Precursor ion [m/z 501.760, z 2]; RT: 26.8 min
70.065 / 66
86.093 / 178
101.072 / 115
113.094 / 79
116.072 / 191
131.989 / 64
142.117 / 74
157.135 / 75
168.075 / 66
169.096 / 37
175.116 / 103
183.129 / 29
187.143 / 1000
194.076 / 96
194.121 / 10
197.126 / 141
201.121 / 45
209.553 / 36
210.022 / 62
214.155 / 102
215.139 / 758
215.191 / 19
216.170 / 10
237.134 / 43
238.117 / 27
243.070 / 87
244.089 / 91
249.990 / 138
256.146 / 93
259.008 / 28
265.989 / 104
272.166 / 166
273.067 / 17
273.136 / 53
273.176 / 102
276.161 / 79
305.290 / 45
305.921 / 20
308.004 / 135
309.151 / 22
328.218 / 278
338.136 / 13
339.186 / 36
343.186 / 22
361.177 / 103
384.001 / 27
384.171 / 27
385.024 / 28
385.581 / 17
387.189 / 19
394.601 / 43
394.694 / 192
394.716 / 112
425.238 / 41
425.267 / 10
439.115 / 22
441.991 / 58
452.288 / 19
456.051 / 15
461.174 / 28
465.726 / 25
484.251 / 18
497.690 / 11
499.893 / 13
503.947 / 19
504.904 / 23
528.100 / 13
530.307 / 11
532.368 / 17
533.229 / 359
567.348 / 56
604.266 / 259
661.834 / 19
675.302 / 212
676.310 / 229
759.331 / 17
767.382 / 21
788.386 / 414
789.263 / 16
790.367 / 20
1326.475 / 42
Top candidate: TIIAAGDADR [99%]
Calculated monoisotopic mass: 1001.5142 Da; Share of listed intensity explained: 53%; Source protein: Alpha/beta hydrolase (hydD, I3R523); Residues: 213-222; Termini: one end was not made by the enzyme
Matched peaks:
y1	175.116
y3	361.177
y5	533.229
y6	604.266
y7	675.302
y8	788.386
y8^2+	394.694
b2	215.139
b3	328.218
b2-18	197.126
b5-18	452.288
a2	187.143
Imm-L/I	86.093

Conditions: Organism: Haloferax mediterranei ATCC 33500. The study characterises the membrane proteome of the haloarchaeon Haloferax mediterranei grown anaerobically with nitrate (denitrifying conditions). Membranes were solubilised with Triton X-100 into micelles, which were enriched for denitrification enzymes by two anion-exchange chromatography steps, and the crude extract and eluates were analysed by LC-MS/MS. Recorded for this sample: strain: R-4 (ATCC 33500); material: membrane fraction (detergent micelles); genotype: wild type; treatment: anaerobic with 50 mM nitrate (denitrifying); time: 6 days anaerobic incubation; medium: 20% salt water with 0.5% yeast extract; extract: Triton X-100 solubilised membrane proteins; method: reversed-phase peptide LC, positive ESI QTOF, Auto MS/MS. Proteins were cut into peptides with trypsin. Fragmentation: CID.